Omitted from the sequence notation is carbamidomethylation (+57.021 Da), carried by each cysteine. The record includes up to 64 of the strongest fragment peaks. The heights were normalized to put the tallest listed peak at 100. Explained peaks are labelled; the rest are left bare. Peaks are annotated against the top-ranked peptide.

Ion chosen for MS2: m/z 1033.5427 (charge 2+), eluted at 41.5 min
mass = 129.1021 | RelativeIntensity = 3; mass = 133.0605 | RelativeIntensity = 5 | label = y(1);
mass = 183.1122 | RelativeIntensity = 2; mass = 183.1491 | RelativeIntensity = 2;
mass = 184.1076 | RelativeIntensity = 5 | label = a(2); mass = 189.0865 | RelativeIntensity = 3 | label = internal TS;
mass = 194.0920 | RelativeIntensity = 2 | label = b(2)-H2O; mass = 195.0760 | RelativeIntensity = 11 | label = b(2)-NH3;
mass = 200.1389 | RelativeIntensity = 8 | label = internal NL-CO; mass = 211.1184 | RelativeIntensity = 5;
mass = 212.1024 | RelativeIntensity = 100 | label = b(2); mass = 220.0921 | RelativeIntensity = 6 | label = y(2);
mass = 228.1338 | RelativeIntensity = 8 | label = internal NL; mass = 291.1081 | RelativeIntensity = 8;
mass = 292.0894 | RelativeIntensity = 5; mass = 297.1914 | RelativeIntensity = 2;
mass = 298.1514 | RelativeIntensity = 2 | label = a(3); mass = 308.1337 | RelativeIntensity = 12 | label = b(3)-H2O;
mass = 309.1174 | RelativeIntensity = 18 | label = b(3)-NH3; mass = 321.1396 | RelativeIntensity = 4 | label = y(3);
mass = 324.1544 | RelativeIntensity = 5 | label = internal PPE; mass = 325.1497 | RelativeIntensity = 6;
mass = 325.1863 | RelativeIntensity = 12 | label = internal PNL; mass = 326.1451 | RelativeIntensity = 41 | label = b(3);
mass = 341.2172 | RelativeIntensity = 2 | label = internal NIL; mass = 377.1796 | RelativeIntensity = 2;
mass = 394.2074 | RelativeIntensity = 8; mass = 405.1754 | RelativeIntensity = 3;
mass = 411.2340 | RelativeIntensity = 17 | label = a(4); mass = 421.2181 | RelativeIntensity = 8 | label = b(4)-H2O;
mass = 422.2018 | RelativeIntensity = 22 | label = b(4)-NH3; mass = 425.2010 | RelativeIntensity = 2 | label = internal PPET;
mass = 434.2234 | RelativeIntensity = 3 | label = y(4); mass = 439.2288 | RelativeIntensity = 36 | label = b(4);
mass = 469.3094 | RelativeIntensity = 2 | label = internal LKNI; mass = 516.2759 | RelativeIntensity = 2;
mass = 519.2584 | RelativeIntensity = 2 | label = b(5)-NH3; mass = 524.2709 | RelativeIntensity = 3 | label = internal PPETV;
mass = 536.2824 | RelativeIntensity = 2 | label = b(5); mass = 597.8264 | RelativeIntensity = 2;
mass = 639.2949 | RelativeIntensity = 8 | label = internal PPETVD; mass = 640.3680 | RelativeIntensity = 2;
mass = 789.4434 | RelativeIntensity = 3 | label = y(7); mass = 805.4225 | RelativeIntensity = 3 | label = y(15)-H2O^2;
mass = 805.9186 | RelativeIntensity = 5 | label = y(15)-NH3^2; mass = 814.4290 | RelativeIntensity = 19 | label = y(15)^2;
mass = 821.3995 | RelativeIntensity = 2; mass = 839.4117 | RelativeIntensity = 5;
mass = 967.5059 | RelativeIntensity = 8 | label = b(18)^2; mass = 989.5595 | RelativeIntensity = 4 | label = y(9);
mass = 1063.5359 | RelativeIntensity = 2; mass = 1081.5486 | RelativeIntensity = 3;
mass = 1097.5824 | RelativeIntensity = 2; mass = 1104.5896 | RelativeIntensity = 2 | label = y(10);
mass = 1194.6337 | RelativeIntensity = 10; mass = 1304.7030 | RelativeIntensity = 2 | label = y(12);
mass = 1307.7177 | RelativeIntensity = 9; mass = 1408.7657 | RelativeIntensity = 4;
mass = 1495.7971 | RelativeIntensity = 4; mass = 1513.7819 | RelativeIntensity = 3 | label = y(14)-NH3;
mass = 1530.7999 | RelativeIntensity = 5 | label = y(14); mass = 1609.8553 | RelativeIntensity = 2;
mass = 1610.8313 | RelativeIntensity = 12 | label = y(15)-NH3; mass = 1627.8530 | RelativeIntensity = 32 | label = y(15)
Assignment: NPNLPPETVDSLKNILTSN, 99%
Mods: none
Mass error: +0.8 ppm
Share of listed intensity explained: 83%
Cleavages seen: 12 of 18
Protein's organism: Homo sapiens
Neutral mass: 2065.071 Da
Residues whose order the peaks leave open: N1-P2, P6-E7, T8-V9, S11-L12, K13-I15

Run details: Species: Homo sapiens. Recorded for this sample: material: urine; clinical group: healthy; extract: protein fraction (ultrafiltration retentate, digested); fraction: fraction 3-5; method: LC-MS/MS, Q Exactive. Dissociation method: HCD.